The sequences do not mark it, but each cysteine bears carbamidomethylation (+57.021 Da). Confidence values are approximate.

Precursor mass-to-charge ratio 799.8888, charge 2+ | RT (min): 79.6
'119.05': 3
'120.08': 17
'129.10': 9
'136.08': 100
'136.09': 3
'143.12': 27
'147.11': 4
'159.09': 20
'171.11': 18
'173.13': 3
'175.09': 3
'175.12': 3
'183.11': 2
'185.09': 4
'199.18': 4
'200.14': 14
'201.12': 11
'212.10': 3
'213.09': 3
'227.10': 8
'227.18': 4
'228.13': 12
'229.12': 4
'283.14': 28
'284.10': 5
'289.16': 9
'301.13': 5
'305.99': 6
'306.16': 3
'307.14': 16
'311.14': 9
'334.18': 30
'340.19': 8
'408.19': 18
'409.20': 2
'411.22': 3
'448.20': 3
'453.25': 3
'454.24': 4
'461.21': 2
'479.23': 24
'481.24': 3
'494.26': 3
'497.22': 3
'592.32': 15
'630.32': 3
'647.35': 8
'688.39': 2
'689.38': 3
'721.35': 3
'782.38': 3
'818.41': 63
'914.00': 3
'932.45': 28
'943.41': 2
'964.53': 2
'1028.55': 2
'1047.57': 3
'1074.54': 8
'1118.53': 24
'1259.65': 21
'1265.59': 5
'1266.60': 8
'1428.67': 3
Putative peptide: AVYFWNPEIATCK (near certain, 99%)
Elemental formula: C75H107N17O20S | Theoretical neutral mass: 1597.7599 Da | Error: +2.0 ppm | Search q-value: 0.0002 | Protein: Spore cortex-lytic hydrolase (CD630_35630, Q181G4) | Location: 138-150 | Protein's organism: Clostridioides difficile | Observed mass: 1597.763 Da | Order not fixed by the main ion series: A1-V2
Labelled peaks: y1 at 147.11 | y2 at 307.14 | y3 at 408.19 | y4 at 479.23 | y5 at 592.32 | y6 at 721.35 | y7 at 818.41 | y8 at 932.45 | y9 at 1118.53 | y10 at 1265.59 | y11 at 1428.67 | b2 at 171.11 | b3 at 334.18 | b4 at 481.24 | y1-18 at 129.10 | y4-18 at 461.21 | a2 at 143.12 | a4 at 453.25 | int. NP at 212.10 | int. PE at 227.10 | int. YF-28 at 283.14 | int. WN at 301.13 | int. YF at 311.14 | int. PEI at 340.19 | int. PEIA at 411.22 | int. YFW at 497.22 | Imm-F at 120.08 | Imm-Y at 136.08 | Imm-W at 159.09

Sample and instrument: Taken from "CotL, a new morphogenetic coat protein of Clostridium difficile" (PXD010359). Sampled organism(s): Clostridioides difficile 630. Conditions of this sample: strain: 630; material: spores; extract: total spore proteins, urea 8 M. The sample was digested using trypsin. Setup: Q Exactive HF, HCD.